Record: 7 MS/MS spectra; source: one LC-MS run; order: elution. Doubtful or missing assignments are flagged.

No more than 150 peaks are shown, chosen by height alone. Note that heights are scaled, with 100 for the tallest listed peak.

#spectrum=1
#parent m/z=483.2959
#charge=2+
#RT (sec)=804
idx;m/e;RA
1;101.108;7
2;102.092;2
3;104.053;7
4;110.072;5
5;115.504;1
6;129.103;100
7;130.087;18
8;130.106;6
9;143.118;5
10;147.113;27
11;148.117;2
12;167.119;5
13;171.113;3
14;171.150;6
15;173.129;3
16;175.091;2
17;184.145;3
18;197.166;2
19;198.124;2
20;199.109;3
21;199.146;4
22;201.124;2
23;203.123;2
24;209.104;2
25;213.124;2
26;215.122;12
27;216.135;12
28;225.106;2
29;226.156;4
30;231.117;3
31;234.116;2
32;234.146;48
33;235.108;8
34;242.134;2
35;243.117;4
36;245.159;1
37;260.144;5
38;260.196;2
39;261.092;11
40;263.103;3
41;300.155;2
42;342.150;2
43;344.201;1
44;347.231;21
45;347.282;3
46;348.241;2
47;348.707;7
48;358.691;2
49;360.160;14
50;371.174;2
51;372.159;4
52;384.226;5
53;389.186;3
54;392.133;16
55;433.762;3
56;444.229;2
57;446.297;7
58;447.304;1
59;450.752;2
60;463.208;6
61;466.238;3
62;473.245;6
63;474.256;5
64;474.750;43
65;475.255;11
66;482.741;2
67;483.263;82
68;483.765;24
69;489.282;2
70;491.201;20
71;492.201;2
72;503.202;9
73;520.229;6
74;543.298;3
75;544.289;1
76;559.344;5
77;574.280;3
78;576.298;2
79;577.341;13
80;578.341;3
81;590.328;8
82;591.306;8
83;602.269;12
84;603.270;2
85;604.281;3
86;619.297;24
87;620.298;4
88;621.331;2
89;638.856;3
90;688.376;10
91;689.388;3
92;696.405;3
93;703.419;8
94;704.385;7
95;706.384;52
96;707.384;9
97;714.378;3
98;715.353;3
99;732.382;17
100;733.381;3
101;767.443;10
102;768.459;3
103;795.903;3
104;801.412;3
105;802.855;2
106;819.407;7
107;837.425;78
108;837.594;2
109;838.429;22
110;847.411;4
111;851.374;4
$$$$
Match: no confident match

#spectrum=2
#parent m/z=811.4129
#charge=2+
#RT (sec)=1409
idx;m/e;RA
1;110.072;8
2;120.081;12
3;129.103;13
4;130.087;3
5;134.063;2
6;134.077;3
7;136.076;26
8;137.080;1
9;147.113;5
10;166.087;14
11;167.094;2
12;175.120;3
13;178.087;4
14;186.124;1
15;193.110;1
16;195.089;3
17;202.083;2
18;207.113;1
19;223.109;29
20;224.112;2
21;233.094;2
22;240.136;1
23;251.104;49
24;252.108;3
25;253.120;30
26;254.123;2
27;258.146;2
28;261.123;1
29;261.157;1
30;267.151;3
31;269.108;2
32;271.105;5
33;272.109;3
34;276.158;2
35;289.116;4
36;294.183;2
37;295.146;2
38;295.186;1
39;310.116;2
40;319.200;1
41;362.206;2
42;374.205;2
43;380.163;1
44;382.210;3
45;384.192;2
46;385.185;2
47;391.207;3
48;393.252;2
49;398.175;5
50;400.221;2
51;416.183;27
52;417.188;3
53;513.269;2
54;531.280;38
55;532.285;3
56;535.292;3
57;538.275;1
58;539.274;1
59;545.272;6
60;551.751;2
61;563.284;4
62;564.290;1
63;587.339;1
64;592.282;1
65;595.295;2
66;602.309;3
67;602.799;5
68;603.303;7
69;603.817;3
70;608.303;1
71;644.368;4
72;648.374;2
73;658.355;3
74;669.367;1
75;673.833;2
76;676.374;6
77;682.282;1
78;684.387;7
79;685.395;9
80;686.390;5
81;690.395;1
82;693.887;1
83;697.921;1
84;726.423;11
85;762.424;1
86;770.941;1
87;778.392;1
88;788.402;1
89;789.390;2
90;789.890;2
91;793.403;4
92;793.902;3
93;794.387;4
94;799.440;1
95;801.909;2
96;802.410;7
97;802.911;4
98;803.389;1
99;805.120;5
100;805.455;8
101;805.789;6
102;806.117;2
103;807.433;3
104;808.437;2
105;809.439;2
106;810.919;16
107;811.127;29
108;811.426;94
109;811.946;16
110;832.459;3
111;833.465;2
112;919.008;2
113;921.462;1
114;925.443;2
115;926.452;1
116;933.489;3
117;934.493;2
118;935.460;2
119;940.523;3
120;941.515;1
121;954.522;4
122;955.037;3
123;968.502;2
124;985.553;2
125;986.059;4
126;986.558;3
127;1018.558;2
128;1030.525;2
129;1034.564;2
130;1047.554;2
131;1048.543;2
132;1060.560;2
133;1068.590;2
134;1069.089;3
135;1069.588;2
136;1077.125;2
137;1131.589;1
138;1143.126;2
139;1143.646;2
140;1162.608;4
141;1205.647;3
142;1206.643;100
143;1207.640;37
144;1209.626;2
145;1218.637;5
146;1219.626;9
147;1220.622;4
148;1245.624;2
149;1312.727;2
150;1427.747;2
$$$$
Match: unassigned

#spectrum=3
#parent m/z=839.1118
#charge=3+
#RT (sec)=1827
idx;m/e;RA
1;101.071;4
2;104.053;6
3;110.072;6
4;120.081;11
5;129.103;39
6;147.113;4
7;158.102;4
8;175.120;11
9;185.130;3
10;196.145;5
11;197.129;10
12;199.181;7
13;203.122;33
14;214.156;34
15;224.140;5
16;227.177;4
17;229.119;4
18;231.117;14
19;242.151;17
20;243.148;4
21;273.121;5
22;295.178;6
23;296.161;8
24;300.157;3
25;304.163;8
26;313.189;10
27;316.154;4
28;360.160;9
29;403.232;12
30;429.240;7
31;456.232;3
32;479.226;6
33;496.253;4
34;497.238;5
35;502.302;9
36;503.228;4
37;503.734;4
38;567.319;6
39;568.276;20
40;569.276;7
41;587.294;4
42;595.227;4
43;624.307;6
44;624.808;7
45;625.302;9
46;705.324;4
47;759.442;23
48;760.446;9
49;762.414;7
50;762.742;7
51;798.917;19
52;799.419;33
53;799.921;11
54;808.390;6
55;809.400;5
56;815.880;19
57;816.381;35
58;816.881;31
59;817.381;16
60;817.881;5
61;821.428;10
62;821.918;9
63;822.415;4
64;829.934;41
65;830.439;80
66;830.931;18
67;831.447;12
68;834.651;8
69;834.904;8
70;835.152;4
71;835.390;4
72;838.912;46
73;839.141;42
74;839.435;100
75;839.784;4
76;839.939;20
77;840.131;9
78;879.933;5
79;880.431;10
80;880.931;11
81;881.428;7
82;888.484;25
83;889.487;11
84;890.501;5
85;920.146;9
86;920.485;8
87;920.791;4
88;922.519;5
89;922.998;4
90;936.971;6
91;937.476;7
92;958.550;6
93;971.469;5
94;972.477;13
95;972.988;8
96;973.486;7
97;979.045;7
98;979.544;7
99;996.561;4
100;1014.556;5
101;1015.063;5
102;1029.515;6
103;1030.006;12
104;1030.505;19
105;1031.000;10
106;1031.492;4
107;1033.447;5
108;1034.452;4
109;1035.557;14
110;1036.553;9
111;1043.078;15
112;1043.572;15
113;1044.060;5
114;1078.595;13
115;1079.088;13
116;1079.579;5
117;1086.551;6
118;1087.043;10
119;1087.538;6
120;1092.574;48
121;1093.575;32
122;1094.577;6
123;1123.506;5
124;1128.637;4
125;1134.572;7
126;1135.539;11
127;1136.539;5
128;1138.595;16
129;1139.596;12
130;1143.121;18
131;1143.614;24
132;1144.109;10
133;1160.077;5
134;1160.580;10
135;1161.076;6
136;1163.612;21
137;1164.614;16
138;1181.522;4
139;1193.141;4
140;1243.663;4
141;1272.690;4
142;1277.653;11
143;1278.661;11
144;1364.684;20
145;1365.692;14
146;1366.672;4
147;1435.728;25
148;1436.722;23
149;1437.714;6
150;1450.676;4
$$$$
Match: unknown
Several fragments fit a peptide of similar m/z: QIASNAGFEGSIVVER, 2+, precursor 838.94. Ions: 175.120 y(1) | 242.151 b(2) | 304.163 y(2) | 313.189 b(3) | 403.232 y(3) | 502.302 y(4) | 888.484 y(8) | 1092.574 y(10) | 1163.612 y(11) | 1277.653 y(12) | 1364.684 y(13)

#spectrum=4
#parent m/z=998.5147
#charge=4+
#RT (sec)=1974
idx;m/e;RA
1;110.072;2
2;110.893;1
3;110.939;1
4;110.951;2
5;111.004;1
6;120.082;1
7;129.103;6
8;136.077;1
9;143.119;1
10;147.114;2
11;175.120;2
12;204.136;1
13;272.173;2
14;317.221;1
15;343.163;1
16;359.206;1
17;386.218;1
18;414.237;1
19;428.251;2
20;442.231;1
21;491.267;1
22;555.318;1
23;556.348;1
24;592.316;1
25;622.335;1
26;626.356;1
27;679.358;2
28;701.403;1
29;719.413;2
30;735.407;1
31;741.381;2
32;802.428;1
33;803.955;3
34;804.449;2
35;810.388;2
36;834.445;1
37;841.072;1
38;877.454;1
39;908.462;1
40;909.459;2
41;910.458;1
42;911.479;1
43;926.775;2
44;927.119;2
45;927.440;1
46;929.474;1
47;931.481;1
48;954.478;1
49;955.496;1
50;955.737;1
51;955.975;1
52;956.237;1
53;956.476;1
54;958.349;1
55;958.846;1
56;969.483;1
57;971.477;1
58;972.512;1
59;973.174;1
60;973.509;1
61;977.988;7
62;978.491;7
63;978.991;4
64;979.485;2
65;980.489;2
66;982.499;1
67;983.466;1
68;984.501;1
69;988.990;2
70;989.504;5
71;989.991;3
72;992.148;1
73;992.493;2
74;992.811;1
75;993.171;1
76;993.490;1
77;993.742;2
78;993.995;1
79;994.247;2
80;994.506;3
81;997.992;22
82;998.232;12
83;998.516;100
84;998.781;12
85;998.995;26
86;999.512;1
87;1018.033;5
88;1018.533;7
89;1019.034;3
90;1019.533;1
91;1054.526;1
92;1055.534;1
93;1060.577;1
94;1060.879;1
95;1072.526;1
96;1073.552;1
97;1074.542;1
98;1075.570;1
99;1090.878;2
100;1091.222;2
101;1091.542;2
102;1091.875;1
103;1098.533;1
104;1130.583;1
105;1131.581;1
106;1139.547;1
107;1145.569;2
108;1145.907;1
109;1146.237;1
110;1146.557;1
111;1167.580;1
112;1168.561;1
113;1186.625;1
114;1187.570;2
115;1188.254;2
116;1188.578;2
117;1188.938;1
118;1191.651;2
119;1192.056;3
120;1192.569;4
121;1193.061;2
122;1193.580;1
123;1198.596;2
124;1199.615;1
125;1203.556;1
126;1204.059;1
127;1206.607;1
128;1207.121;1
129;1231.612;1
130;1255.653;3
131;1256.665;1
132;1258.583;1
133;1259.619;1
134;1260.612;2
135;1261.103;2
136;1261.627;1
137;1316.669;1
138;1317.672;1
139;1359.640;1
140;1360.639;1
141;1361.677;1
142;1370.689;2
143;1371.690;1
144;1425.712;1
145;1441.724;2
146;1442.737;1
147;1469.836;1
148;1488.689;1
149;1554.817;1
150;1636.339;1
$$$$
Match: AVKEKYPNAELLIHPESDP[Oxidation]KLQESADYVMSTGGMVK - 50%; AVKEKYPNAELLIHPESDPKLQESADYVM[Oxidation]STGGMVK - 35%
Protein: Quinolinate synthase (nadA, A0A2L1CCA6)
Fragment annotation (top candidate): 110.072 imm. H | 129.103 y(1)-H2O | 136.077 imm. Y | 143.119 a(2) | 147.114 y(1) | 428.251 b(4) | 491.267 y(5) | 556.348 b(5) | 592.316 y(6) | 622.335 b(11)(2+) | 701.403 b(6)-H2O | 719.413 b(6) | 803.955 b(14)(2+) | 810.388 y(8) | 909.459 y(9) | 910.458 y(9) 13C | 954.478 y(26)(3+) | 955.975 y(34)(4+) | 1018.033 b(18)(2+) | 1018.533 b(18)(2+) 13C | 1019.034 b(18)(2+) 13C2 | 1019.533 b(18)(2+) 13C3 | 1072.526 y(10) | 1074.542 b(19)(2+) | 1091.542 y(30)(3+) | 1091.875 y(30)(3+) 13C | 1130.583 b(10) | 1131.581 b(10) 13C | 1167.580 b(31)(3+) | 1186.625 b(21)-NH3(2+) | 1231.612 y(33)(3+) | 1258.583 y(12) | 1469.836 b(13)

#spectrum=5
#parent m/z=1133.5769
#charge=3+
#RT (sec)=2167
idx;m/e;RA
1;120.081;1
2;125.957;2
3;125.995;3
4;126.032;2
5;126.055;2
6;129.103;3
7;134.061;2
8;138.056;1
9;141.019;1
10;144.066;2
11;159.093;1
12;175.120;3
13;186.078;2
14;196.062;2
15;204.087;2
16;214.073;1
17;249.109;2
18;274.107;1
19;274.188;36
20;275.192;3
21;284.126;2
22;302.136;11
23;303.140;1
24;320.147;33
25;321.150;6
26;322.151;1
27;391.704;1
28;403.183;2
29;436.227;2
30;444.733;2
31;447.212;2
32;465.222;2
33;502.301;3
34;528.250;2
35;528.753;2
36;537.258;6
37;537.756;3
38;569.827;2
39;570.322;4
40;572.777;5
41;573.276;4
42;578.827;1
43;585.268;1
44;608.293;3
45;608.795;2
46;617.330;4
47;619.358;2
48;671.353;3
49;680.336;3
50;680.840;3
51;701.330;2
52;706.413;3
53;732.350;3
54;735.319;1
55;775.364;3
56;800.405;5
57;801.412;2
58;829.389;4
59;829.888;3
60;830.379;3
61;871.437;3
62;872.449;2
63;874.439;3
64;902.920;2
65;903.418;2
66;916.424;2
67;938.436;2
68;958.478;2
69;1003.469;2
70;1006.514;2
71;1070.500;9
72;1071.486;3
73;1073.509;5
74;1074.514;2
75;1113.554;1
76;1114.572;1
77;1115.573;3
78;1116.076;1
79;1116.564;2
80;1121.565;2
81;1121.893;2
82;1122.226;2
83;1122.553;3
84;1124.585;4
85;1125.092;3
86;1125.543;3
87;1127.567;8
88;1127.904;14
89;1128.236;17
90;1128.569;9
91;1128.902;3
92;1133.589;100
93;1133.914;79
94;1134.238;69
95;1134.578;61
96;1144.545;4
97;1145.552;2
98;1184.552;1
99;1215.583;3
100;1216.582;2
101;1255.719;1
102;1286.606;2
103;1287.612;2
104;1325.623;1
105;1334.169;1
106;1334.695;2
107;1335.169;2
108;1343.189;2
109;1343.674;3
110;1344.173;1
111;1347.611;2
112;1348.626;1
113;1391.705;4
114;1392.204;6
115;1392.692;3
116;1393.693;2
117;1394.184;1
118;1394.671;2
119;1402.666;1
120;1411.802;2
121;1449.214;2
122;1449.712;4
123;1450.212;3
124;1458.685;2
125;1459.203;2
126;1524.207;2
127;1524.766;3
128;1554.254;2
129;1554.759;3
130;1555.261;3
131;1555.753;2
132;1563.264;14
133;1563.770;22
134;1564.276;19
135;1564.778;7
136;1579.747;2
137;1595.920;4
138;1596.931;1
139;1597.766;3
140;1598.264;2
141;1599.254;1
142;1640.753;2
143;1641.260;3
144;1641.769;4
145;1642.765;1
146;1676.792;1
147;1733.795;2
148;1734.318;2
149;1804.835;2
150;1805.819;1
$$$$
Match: unidentified

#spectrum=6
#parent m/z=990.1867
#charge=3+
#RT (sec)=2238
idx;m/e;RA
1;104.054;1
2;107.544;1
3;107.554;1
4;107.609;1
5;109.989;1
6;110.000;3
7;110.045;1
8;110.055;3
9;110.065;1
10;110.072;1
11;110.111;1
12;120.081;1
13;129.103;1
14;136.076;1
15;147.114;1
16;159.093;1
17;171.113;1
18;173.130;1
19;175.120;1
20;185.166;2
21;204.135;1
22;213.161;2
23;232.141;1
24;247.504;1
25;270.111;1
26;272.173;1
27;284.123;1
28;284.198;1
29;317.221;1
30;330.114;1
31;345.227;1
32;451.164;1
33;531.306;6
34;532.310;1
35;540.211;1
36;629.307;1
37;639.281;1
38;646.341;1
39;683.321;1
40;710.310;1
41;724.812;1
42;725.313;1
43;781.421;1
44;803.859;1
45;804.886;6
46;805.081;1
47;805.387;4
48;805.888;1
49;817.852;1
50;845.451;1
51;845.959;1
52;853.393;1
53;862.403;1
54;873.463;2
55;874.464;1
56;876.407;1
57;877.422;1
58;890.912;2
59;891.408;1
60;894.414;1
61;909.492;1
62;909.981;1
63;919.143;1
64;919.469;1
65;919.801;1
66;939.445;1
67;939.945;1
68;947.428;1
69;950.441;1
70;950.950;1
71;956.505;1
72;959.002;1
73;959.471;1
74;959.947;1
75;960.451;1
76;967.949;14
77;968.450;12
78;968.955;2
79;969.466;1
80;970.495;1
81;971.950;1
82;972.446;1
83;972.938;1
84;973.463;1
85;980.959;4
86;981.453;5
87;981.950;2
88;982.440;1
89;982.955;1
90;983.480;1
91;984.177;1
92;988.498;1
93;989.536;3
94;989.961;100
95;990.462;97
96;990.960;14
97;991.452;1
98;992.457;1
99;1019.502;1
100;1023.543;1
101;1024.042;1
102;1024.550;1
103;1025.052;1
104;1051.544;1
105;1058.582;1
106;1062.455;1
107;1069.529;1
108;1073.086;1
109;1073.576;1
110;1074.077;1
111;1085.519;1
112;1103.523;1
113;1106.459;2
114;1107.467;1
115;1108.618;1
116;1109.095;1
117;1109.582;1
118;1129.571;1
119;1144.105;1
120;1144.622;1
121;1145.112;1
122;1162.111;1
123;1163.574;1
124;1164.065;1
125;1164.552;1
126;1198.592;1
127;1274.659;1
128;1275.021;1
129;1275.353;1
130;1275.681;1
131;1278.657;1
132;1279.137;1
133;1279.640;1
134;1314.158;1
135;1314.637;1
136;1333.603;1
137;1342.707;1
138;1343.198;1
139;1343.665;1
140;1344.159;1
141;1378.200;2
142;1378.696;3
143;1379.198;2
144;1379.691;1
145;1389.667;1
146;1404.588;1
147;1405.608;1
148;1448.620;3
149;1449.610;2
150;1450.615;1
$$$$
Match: unidentified
Several fragments fit a peptide of similar m/z: TPGDMAFRDDVQDWLGR, 2+, precursor 989.96. Ions: 175.120 y(1) | 232.141 y(2) | 345.227 y(3) | 531.306 y(4) | 873.463 y(7) | 876.407 b(8) | 1106.459 b(10) | 1448.620 b(13)

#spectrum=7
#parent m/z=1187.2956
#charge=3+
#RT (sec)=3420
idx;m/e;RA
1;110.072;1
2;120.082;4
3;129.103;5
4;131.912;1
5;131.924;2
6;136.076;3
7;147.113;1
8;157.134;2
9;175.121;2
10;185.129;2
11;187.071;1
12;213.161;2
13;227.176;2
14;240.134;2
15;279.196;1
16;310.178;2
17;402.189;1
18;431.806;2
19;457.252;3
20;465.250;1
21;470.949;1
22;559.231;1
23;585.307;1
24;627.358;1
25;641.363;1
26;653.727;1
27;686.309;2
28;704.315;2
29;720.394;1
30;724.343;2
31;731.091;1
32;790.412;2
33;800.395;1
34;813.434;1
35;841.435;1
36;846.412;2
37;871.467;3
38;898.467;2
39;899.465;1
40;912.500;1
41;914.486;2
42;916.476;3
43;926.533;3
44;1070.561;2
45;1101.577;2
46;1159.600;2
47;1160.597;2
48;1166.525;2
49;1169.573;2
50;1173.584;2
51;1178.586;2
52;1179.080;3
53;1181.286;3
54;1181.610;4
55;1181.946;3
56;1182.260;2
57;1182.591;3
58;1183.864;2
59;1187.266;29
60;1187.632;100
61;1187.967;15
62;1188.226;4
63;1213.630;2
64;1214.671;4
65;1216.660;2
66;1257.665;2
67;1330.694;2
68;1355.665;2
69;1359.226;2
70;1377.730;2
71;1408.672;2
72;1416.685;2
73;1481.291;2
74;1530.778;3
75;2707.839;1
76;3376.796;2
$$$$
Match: not identified

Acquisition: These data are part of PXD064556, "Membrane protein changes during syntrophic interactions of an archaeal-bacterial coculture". Species listed for the study: Nitratidesulfovibrio vulgaris str. Hildenborough and Methanococcus maripaludis S2. Experimental condition: material: whole cells; medium: CCMA medium, anaerobic, 37 °C; time: stationary phase. Protease: trypsin. Instrument: Orbitrap Exploris 480 (fragmentation by HCD).